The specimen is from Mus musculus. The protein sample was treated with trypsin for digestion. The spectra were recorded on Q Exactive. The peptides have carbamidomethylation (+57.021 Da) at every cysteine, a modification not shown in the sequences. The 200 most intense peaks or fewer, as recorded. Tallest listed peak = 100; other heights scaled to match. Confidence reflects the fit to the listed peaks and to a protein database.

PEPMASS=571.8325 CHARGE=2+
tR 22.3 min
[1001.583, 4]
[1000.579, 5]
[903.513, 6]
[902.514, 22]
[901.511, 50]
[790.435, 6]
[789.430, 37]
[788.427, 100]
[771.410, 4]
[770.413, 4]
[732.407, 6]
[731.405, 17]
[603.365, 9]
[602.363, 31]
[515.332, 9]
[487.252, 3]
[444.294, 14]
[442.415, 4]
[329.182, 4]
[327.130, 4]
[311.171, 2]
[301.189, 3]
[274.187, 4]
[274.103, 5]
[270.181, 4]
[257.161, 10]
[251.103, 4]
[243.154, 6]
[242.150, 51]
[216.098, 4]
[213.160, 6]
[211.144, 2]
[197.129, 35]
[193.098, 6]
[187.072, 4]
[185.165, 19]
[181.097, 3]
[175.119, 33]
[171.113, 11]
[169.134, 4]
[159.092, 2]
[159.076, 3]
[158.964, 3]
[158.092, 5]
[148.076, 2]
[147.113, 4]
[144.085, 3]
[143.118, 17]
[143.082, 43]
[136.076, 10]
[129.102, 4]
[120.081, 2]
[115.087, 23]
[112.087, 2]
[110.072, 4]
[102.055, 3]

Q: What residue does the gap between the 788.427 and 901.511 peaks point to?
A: Peak-to-peak difference 113.084; matches leucine or isoleucine (L/I), residue mass 113.084.

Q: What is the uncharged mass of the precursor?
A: First m/z − 1.00728, then × 2: 1141.650 Da.

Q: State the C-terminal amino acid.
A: Arginine, i.e. R.

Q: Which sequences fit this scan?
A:
1) AAVLGESAGLVR	99%

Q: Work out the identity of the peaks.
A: 788.427 -> y8 | 242.150 -> b3 | 901.511 -> y9 | 143.082 -> b2 | 789.430 -> y8 M+1 | 175.119 -> y1 | 602.363 -> y6 | 115.087 -> a2 | 902.514 -> y9 M+1 | 185.165 -> int VL-CO | 143.118 -> int AV-CO | 731.405 -> y7 | 444.294 -> y4 | 171.113 -> int AV | 257.161 -> y2-NH3 | 515.332 -> y5 | 603.365 -> y6 M+1 | 732.407 -> y7 M+1 | 903.513 -> y9 M+2 | 213.160 -> int VL | 790.435 -> y8 M+2 | 243.154 -> b3 M+1 | 158.092 -> y1-NH3 | 274.103 -> int GES | 1000.579 -> y10 | 274.187 -> y2 | 187.072 -> int GE | 270.181 -> int VLG | 329.182 -> int SAGL | 216.098 -> int SAG | 770.413 -> y8-H2O | 771.410 -> y8-H2O M+1 | 1001.583 -> y10 M+1 | 159.076 -> int SA | 144.085 -> b2 M+1 | 102.055 -> immonium E | 112.087 -> immonium R-NH3

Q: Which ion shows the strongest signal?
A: m/z 788.427 is labelled y8, which refers to the last 8 residues (GESAGLVR), charge 1+.

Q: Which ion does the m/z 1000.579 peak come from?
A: The ion observed at m/z 1000.579 is y10. It represents the last 10 residues (VLGESAGLVR), charge 1+.

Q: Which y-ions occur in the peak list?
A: y1, y2, y4, y5, y6, y7, y8, y9 and y10.